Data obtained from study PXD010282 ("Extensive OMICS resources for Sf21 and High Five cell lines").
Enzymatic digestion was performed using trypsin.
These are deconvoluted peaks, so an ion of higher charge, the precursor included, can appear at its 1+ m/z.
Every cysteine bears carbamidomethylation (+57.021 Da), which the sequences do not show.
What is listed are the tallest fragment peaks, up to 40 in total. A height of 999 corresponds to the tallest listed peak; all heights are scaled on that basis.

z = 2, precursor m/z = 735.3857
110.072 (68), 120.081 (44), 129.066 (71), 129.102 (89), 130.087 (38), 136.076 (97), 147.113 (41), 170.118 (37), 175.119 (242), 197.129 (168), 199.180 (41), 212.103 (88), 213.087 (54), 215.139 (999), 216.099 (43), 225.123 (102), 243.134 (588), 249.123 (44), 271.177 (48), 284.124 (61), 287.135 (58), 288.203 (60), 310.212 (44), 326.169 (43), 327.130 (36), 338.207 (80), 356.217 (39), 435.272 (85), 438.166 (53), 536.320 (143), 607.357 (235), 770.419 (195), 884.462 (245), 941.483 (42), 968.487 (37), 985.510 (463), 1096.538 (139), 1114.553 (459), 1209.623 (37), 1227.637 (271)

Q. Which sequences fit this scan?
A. EIIETNYATFIR (almost certain)

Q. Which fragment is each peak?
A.
mz,ion
175.119,y1
288.203,y2
435.272,y3
536.320,y4
607.357,y5
770.419,y6
884.462,y7
985.510,y8
1114.553,y9
1227.637,y10
243.134,b2
356.217,b3
271.177,y2-NH3
968.487,y8-NH3
1096.538,y9-H2O
1209.623,y10-H2O
225.123,b2-H2O
338.207,b3-H2O
215.139,a2
216.099,TN internal
249.123,TF internal
120.081,F immonium
136.076,Y immonium

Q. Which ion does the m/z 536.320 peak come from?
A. The signal at m/z 536.320 is annotated y4: the last 4 residues (TFIR), charge 1+.

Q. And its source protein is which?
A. Elongator complex protein 1 (SFRICE_005014, A0A2H1VLT3, Spodoptera frugiperda), residues 1569 to 1580 (not unique: other genes encoding it, 1).

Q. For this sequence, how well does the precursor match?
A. We calculate m/z 735.3854, so the error is +0.4 ppm.